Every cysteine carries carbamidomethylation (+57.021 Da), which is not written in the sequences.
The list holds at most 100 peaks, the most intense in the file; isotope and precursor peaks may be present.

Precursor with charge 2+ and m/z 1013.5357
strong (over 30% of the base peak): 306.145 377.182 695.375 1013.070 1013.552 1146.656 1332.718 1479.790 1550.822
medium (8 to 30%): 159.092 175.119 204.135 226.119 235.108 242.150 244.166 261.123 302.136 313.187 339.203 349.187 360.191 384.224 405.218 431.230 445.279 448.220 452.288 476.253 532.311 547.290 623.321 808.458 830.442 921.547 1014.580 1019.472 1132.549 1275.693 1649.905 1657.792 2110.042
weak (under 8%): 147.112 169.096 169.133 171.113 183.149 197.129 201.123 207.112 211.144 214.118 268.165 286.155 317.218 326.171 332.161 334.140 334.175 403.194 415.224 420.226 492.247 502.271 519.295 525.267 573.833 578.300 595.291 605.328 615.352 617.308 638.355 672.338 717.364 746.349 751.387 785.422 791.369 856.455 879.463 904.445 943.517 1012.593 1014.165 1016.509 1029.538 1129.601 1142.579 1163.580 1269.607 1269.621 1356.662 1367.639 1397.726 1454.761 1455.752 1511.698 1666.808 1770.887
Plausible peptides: {"AAYAVAFGEPQILYSGAIGK": "confident, 99%"}
PTMs: none
Elemental formula: C95H144N22O27
Error: -0.1 ppm
Cleavages seen: 15 of 19
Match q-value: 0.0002
From protein: UPF0182 protein SRIMR7_13485 (SRIMR7_13485, A0ABY3YYN7)
Fragment annotation: {"147.112": "y1 +K", "204.135": "y2 +G", "317.218": "y3 +I", "445.279": "y5 +GA", "532.311": "y6 +S", "695.375": "y7 +Y", "808.458": "y8 +L", "921.547": "y9 +I", "1146.656": "y11 +PQ", "573.833": "y11^2+", "1275.693": "y12 +E", "638.355": "y12^2+", "1332.718": "y13 +G", "1479.790": "y14 +F", "1550.822": "y15 +A", "1649.905": "y16 +V", "306.145": "b3 +AAY", "377.182": "b4 +A", "476.253": "b5 +V", "547.290": "b6 +A", "751.387": "b8 +FG", "349.187": "a4", "519.295": "a6", "171.113": "int(AV)", "207.112": "int(AY-CO)", "226.119": "int(PQ)", "235.108": "int(AY)", "242.150": "int(QI)", "334.140": "int(FGE)", "334.175": "int(YAV)", "339.203": "int(PQI)", "405.218": "int(AYAV)", "452.288": "int(PQIL)", "615.352": "int(PQILY)"}

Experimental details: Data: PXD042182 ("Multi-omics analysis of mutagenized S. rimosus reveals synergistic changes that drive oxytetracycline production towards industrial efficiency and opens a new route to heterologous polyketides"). The specimen is from Streptomyces rimosus subsp. rimosus. Recorded for this sample: material: cells. The protein sample was treated with trypsin for digestion. The data come from Q Exactive HF. Fragments with a clear isotope pattern were recalculated as singly charged ions.